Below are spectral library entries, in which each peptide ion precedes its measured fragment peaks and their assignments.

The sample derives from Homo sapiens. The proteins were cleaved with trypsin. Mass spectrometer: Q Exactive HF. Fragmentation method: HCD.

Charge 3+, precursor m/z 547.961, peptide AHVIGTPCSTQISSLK
120.081/16.9
129.102/21.3 "y1-H2O"
130.086/11.3 "y1-NH3"
133.086/100.0
136.075/17.5
145.097/16.2
147.112/16.3 "y1"
155.081/12.3
157.133/7.0
159.091/8.1
159.112/18.4
171.149/7.0
173.074/11.3
173.091/15.9
175.118/19.4
177.112/27.5
187.107/11.6
192.076/7.6
197.128/10.6
201.069/12.5
201.123/10.2
209.103/44.1 "b2"
215.139/15.1
224.102/20.0
230.112/7.8
236.102/7.0
240.133/8.7
242.113/24.6
254.112/7.0
260.195/7.0 "y2"
262.150/23.5
308.171/43.1 "b3"
315.689/7.9
341.182/9.0
347.228/10.4 "y3"
367.196/7.4
409.217/12.6
421.255/12.9 "b4"
434.260/31.2 "y4"
448.228/11.8
478.278/11.6 "b5"
524.256/7.7
532.281/8.0
550.279/31.5
561.313/33.5 "b6-H2O"
579.324/48.3 "b6"
595.299/17.4
631.377/12.0
658.377/15.9
662.361/25.4
663.364/42.9
675.400/17.8 "y6"
724.336/11.3
730.445/10.6
733.396/36.8
734.398/89.6
763.359/11.8
776.448/13.8 "y7"
833.466/18.7
853.381/16.5
863.480/20.7 "y8"
919.497/8.0
920.500/47.6
966.487/15.5 "y9"
How sure: 0.99

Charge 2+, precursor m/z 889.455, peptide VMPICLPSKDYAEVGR
124.618/2.4
126.054/1.8
129.102/8.9
136.075/10.4 "immonium Y"
138.054/7.3
147.112/5.3
155.117/10.8
175.119/4.8 "y1"
183.149/16.3 "internal PI-CO"
186.076/2.1
199.180/2.0
201.122/2.6
203.120/14.1 "a2"
204.086/6.0
211.143/12.6 "internal PI"
231.115/5.9 "b2"
244.165/1.9
268.165/4.4
314.152/36.1 "internal PIC"
328.169/2.7 "b3"
330.185/1.9 "internal ICL"
331.208/7.2 "y3"
363.189/1.8
399.242/7.1
427.236/23.3 "internal PICL"
445.194/1.8 "internal MPIC"
496.326/2.3
498.311/1.9
507.292/2.3
524.318/2.8
526.305/6.7
531.292/1.9 "y5"
544.264/2.5 "b5"
561.280/11.0 "y10++"
591.316/2.4
613.329/6.3
617.825/5.8 "y11++"
630.344/2.6
665.306/2.0
669.331/8.0 "y12++"
694.349/15.3 "y6"
725.874/5.3 "y13++"
774.394/65.5 "y14++"
809.370/10.1 "y7"
839.915/9.1 "y15++"
850.425/2.1
857.393/1.8
911.539/2.8
937.476/5.2 "y8"
959.404/2.3
985.487/4.7
1024.498/7.0 "y9"
1104.516/2.7 "y10-NH3"
1121.555/100.0 "y10"
1157.552/2.3
1213.003/2.2
1217.621/4.4 "y11-NH3"
1226.641/2.5
1234.622/11.3 "y11"
1253.661/6.1
1337.650/26.8 "y12"
1450.727/8.1 "y13"
1451.761/2.8
1547.784/20.2 "y14"
How sure: 0.99